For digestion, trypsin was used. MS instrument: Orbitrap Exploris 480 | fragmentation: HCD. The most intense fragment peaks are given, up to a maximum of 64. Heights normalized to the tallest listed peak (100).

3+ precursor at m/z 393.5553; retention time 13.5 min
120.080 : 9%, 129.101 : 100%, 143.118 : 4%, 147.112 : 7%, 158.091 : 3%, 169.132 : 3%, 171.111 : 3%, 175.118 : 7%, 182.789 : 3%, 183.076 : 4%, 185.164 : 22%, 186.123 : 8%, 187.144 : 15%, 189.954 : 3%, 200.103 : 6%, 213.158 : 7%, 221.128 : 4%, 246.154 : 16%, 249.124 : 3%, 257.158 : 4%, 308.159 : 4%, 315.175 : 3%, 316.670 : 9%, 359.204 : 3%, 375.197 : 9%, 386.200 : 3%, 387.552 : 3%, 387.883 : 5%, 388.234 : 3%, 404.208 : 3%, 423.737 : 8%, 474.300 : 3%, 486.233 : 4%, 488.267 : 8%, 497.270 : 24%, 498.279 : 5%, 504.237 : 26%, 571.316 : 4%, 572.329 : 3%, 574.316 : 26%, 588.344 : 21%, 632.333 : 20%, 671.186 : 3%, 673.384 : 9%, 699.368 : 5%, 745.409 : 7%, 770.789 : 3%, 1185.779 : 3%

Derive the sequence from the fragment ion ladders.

Taking the precursor at m/z 393.5553 with its charge of 3+, we get a neutral mass of 1177.644 Da.

For the y series, read from the C-terminus and start from water plus a proton (19.018):
y1 175.118: +156.100 = R
y2 246.154: +71.036 = A
y3 375.197: +129.043 = E
y4 504.237: +129.040 = E
y5 632.333: +128.096 = K
y6 745.409: +113.076 = L/I
Beyond the last y ion, up to the whole peptide (MH+): 433.24 = a stretch of undetermined residues

These singly charged ions give only part of the sequence: [433.24 Da]LKEEAR. L is written for L/I.

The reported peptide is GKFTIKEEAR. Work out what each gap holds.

433.24 = GKFT (calculated 433.233)
Peptide mass: 1177.646 Da (calculated).

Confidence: very strong
Peaks accounted for:
175.118: y1
246.154: y2
375.197: y3
504.237: y4
632.333: y5
316.670: y5^2
745.409: y6
423.737: y7^2
497.270: y8^2
186.123: b2
158.091: y1-NH3
486.233: y4-H2O
308.159: y5-NH3^2
488.267: y8-H2O^2
387.552: parent-H2O^3
120.080: immonium F
387.883: parent-H2O^3 13C